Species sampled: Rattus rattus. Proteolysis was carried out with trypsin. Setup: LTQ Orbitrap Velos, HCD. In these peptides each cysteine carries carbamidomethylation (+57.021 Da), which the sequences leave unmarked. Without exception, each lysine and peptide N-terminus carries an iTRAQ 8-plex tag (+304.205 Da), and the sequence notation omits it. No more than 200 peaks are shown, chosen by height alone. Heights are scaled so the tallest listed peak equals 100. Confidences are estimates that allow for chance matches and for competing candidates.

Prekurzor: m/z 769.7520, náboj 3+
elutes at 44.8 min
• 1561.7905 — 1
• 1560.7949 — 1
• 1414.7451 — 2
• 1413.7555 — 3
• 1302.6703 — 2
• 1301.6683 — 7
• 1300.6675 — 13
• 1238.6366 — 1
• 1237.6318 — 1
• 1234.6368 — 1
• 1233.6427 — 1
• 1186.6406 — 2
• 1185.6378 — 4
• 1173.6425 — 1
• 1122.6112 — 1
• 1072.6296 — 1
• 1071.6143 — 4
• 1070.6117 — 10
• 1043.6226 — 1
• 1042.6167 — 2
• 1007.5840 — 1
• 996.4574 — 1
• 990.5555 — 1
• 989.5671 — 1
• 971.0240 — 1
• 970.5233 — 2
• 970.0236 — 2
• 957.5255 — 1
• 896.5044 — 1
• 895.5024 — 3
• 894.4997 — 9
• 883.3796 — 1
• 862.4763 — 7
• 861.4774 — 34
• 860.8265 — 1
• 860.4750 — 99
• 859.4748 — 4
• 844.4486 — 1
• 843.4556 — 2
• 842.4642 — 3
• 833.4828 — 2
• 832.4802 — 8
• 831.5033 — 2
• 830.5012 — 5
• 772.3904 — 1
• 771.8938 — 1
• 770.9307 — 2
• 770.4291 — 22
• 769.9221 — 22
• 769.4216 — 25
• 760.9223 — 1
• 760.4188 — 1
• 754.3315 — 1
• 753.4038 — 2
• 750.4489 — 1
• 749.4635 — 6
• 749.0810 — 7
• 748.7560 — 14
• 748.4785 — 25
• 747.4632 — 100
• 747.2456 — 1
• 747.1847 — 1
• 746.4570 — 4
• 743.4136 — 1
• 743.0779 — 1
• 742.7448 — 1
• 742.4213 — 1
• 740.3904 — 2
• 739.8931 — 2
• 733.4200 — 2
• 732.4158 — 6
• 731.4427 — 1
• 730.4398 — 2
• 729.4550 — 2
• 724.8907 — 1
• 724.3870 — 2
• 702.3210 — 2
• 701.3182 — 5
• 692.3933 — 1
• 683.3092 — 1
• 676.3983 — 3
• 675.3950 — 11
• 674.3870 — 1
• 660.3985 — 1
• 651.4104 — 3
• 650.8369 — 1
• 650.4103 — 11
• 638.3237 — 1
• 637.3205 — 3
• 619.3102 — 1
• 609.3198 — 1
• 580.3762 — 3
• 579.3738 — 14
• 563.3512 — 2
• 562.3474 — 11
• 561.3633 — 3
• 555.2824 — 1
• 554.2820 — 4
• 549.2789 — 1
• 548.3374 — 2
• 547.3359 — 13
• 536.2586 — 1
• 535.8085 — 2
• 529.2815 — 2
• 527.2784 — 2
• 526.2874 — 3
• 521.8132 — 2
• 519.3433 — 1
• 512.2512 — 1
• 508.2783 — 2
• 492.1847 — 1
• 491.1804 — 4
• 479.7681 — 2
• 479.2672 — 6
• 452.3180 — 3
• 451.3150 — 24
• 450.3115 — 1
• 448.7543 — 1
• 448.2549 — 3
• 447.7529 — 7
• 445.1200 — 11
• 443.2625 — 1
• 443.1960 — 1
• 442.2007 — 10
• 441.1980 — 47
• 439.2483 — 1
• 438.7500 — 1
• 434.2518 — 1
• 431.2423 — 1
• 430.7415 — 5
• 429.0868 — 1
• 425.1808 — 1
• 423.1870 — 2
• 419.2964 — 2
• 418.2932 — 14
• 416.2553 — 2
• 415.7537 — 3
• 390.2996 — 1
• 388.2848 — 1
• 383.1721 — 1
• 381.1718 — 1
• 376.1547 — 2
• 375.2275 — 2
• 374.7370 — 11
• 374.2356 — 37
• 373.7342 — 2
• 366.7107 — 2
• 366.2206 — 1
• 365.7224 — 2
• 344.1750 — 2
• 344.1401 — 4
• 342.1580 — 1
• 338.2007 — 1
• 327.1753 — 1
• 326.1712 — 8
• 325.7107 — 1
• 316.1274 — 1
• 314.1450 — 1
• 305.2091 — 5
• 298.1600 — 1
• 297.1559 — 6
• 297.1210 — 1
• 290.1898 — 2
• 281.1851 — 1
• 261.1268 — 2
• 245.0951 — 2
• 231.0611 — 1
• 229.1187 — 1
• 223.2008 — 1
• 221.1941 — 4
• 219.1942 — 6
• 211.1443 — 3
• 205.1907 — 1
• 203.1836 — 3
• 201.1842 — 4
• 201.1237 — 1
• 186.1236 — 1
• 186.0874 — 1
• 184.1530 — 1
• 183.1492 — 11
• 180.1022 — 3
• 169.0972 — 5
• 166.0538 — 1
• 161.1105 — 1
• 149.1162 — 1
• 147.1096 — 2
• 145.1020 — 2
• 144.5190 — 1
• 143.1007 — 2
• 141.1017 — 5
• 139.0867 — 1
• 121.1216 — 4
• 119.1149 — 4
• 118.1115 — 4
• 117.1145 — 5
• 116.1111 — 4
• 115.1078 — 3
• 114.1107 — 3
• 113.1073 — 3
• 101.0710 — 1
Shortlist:
#1 LEQGQPIDDLM[+15.9949]PAQK, high
PTMs: oxidation on M11
Elemental formula: C86[13C]14H167N25[15N]2O32S
Precursor error: -2.6 ppm
Share of listed intensity explained: 75%
Cleavages seen: 14 of 14
Protein: Creatine kinase B-type (Ckb, P07335)
Neutral mass: 2306.234 Da
Residues the ladder does not order: none
Annotation: 747.4632 y4, 860.4750 b5, 441.1980 internal-PIDD, 374.2356 y4 2+, 861.4774 b5 iso1, 748.4785 y4 iso1, 451.3150 y1, 579.3738 y2, 418.2932 b1, 547.3359 b2, 1300.6675 b9, 650.4103 y3, 562.3474 y2-NH3, 183.1492 internal-PI-CO, 675.3950 b3, 374.7370 y4 2+ iso1, 442.2007 internal-PIDD iso1, 1070.6117 b7, 894.4997 y5, 326.1712 internal-PID, 832.4802 a5, 862.4763 b5 iso2, 447.7529 y5 2+, 1301.6683 b9 iso1, 732.4158 b4, 297.1559 internal-PAQ, 169.0972 internal-PA, 830.5012 y5-CH4SO, 141.1017 internal-PA-CO, 701.3182 internal-PIDDLM[+15.9949], 305.2091 whole tag, 117.1145 reporter, 118.1115 reporter, 554.2820 internal-PIDDL, 491.1804 internal-DDLM[+15.9949], 1071.6143 b7 iso1, 1185.6378 b8, 344.1401 internal-IDD, 119.1149 reporter, 121.1216 reporter, 116.1111 reporter, 452.3180 y1 iso1, 415.7537 y5-CH4SO 2+, 895.5024 y5 iso1, 114.1107 reporter, 561.3633 y2-H2O, 113.1073 reporter, 211.1443 internal-PI, 115.1078 reporter, 651.4104 y3 iso1, 580.3762 y2 iso1, 676.3983 b3 iso1, 448.2549 y5 2+ iso1, 1413.7555 b10, 842.4642 b5-H2O, 730.4398 y4-NH3, 1302.6703 b9 iso2, 365.7224 y4-NH3 2+, 548.3374 b2 iso1, 831.5033 y5-CH4SO iso1, 1186.6406 b8 iso1, 843.4556 b5-NH3, 833.4828 a5 iso1, 724.3870 y10 2+, 563.3512 y2-NH3 iso1, 1414.7451 b10 iso1, 261.1268 internal-LM[+15.9949], 290.1898 y2 2+, 376.1547 internal-DLM[+15.9949], 733.4200 b4 iso1, 419.2964 b1 iso1, 702.3210 internal-PIDDLM[+15.9949] iso1, 729.4550 y4-H2O, 1042.6167 a7, 245.0951 internal-M[+15.9949]P, 416.2553 y5-CH4SO 2+ iso1, 555.2824 internal-PIDDL iso1, 101.0710 Imm-Q, 692.3933 y10-CH4SO 2+, 186.0874 internal-QG, 1237.6318 y8, 957.5255 b6, 1173.6425 y8-CH4SO, 314.1450 internal-QGQ, 724.8907 y10 2+ iso1, 443.1960 internal-PIDD iso2, 327.1753 internal-PID iso1, 298.1600 internal-PAQ iso1, 896.5044 y5 iso2, 492.1847 internal-DDLM[+15.9949] iso1, 1007.5840 y6, 390.2996 a1, 229.1187 internal-ID, 731.4427 y4-NH3 iso1, 1072.6296 b7 iso2, 184.1530 internal-PI-CO iso1, 1560.7949 b11, 844.4486 b5-NH3 iso1, 316.1274 internal-M[+15.9949]PA, 366.2206 y4-NH3 2+ iso1, 1043.6226 a7 iso1, 990.5555 y6-NH3, 1238.6366 y8 iso1, 325.7107 y3 2+, 1561.7905 b11 iso1, 519.3433 a2, 231.0611 internal-DD, 201.1237 internal-ID-CO, 1122.6112 y7, 448.7543 y5 2+ iso2